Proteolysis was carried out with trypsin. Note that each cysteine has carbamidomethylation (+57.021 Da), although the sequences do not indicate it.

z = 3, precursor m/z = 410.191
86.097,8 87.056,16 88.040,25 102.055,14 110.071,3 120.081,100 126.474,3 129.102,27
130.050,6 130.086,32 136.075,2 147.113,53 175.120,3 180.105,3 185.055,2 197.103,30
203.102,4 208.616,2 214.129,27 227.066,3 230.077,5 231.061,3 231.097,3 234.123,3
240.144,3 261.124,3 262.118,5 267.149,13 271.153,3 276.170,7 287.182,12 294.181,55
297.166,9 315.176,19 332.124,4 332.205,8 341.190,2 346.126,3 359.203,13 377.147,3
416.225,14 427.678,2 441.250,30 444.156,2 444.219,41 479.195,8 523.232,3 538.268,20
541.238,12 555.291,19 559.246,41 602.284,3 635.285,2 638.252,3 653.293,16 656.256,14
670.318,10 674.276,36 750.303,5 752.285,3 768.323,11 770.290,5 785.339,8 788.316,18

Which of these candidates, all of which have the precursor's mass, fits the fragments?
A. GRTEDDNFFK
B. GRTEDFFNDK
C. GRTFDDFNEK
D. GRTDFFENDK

GRTEDDNFFK, option A. Ion matches (b and y): 12 for A, 7 for B, 3 for C and 3 for D.

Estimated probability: 0.99
Peak assignments: 147.113 y1 +K, 294.181 y2 +F, 441.250 y3 +F, 555.291 y4 +N, 670.318 y5 +D, 785.339 y6 +D, 214.129 b2 +GR, 315.176 b3 +T, 444.219 b4 +E, 559.246 b5 +D, 674.276 b6 +D, 788.316 b7 +N, 129.102 y1-18, 130.086 y1-17, 276.170 y2-18, 538.268 y4-17, 653.293 y5-17, 768.323 y6-17, 197.103 b2-17, 297.166 b3-18, 541.238 b5-18, 656.256 b6-18, 287.182 a3, 416.225 a4, 203.102 internal TE-28, 230.077 internal DN, 231.061 internal DD, 231.097 internal TE, 234.123 internal NF-28, 262.118 internal NF, 346.126 internal TED, 377.147 internal DNF, 87.056 imm(N), 88.040 imm(D), 102.055 imm(E), 120.081 imm(F)